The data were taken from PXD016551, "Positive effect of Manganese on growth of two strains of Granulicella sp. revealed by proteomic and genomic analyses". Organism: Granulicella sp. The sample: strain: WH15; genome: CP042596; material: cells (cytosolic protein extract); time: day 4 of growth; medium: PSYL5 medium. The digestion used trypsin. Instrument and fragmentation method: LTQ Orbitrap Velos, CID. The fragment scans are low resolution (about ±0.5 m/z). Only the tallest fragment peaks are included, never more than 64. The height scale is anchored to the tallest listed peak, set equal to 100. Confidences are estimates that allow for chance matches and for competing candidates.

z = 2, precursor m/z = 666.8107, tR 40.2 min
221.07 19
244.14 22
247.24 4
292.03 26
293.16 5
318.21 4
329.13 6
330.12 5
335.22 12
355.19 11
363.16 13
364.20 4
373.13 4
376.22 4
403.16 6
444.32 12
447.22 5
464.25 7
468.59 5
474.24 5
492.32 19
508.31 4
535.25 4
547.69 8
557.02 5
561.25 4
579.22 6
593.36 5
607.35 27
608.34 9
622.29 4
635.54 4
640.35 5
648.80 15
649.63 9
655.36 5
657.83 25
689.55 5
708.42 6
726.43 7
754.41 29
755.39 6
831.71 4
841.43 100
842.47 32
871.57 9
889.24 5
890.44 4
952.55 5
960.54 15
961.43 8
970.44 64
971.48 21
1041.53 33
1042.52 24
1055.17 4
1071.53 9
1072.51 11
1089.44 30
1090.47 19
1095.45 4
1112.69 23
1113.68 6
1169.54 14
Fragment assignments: no ion series assigned
Matches: unassigned
Neutral mass: 1331.607 Da